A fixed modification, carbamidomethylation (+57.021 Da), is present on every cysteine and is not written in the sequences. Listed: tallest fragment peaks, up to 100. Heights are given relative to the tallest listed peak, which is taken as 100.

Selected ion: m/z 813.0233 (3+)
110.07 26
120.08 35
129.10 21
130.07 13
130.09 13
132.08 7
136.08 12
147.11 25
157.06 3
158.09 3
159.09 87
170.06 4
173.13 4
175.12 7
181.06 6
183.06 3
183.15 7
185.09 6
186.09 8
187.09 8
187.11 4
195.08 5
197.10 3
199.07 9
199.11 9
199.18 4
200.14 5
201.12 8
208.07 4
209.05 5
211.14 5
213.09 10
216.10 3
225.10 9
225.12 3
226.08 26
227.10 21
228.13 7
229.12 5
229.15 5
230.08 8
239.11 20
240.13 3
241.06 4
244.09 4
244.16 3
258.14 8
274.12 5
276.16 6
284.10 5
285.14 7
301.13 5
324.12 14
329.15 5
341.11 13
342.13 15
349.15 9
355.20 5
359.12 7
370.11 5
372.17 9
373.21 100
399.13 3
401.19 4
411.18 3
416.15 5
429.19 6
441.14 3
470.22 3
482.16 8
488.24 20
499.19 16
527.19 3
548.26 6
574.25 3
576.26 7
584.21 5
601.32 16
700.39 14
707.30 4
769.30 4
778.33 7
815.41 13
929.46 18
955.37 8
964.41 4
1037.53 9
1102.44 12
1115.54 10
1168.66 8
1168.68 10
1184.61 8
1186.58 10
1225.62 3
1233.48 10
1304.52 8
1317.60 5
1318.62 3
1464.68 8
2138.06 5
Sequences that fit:
1. ENDWGFSHFMAWNDVLDPEK 99%
Elemental formula: C111H149N27O34S
Monoisotopic mass: 2436.0481 Da
Observed mass: 2436.048 Da
Ions assigned: y1 (147.11); y2 (276.16); y3 (373.21); y3++ (187.11); y4 (488.24); y5 (601.32); y6 (700.39); y7 (815.41); y8 (929.46); y9 (1115.54); y10 (1186.58); y12 (1464.68); b3 (359.12); y1-H2O (129.10); y1-NH3 (130.09); y2-H2O (258.14); y3-H2O (355.20); b2-H2O (226.08); b3-H2O (341.11); b4-H2O (527.19); b5-H2O (584.21); b8-H2O (955.37); b9-H2O (1102.44); b10-H2O (1233.48); b11-H2O (1304.52); a2 (216.10); int(DP-CO) (185.09); int(SH-CO) (197.10); int(PE-CO) (199.11); int(LD-CO) (201.12); int(DP) (213.09); int(SH) (225.10); int(PE) (227.10); int(LD) (229.12); int(ND) (230.08); int(HF) (285.14); int(WN) (301.13); int(DPE-H2O) (324.12); int(NDV) (329.15); int(DPE) (342.13); int(FSH) (372.17); int(NDW) (416.15); int(GFSH) (429.19); imm(H) (110.07); imm(F) (120.08); imm(W) (159.09)

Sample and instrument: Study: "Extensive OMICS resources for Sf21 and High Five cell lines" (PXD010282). Species listed for the study: Spodoptera frugiperda and Trichoplusia ni. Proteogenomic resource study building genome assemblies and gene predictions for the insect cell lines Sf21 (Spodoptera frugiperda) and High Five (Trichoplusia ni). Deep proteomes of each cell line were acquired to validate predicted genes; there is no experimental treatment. Conditions of this sample: strain: Sf21; material: cells; extract: tryptic peptides, high pH reversed-phase prefractionated; method: MaxQuant Andromeda peak list, HCD FTMS. Proteins were proteolysed with trypsin. Note that fragments of known charge are reported as if singly charged.